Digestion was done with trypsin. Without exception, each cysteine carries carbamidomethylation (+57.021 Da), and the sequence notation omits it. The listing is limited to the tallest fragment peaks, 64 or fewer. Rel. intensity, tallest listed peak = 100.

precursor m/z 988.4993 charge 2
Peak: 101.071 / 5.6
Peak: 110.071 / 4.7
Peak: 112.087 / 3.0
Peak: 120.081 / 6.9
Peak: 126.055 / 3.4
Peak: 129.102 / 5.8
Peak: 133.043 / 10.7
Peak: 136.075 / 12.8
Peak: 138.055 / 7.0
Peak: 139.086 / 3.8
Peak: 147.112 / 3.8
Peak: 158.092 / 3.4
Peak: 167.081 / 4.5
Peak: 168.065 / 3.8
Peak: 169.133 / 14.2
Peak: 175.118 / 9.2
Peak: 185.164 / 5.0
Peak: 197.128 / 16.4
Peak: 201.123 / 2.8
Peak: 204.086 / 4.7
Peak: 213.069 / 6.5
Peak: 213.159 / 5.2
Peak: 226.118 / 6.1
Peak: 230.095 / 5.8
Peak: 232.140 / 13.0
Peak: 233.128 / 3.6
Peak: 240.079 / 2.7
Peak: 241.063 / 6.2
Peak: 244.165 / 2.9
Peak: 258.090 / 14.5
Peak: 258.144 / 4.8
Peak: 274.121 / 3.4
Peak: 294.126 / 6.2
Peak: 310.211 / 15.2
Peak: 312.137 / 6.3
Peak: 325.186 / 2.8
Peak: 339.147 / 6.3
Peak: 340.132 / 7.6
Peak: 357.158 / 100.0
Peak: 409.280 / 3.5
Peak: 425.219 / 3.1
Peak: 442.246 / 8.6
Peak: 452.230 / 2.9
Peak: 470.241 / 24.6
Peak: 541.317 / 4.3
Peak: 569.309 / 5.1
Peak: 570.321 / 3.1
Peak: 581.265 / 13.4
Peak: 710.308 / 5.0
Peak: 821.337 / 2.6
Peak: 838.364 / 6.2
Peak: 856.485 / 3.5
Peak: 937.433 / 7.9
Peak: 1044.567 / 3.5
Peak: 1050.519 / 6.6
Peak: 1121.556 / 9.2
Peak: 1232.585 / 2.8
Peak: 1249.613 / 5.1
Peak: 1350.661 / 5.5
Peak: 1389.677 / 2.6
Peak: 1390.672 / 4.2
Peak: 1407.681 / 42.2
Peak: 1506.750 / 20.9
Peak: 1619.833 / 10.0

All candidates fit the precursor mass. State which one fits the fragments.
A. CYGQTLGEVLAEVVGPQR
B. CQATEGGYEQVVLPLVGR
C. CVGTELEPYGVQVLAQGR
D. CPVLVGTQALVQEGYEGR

Option: D; peptide: CPVLVGTQALVQEGYEGR. Looking at matched b and y ions, we get 1 for A, 2 for B, 2 for C and 17 for D.

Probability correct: 99%
Marked peaks: 175.12 (y(1) +R) | 232.14 (y(2) +G) | 581.27 (y(5) +GYE) | 710.31 (y(6) +E) | 838.36 (y(7) +Q) | 937.43 (y(8) +V) | 1050.52 (y(9) +L) | 1121.56 (y(10) +A) | 1249.61 (y(11) +Q) | 1350.66 (y(12) +T) | 1407.68 (y(13) +G) | 1506.75 (y(14) +V) | 1619.83 (y(15) +L) | 258.09 (b(2) +CP) | 357.16 (b(3) +V) | 470.24 (b(4) +L) | 569.31 (b(5) +V) | 158.09 (y(1)-NH3) | 821.34 (y(7)-NH3) | 1232.59 (y(11)-NH3) | 1389.68 (y(13)-H2O) | 240.08 (b(2)-H2O) | 339.15 (b(3)-H2O) | 452.23 (b(4)-H2O) | 133.04 (a(1)) | 230.10 (a(2)) | 442.25 (a(4)) | 541.32 (a(5)) | 169.13 (internal-PV-CO) | 185.16 (internal-VL-CO) | 197.13 (internal-PV) | 213.16 (internal-VL) | 258.14 (internal-VGT) | 310.21 (internal-PVL) | 409.28 (internal-PVLV) | 101.07 (Imm-Q) | 112.09 (Imm-R-NH3) | 136.08 (Imm-Y) | 1390.67 (y(13)-H2O isotope)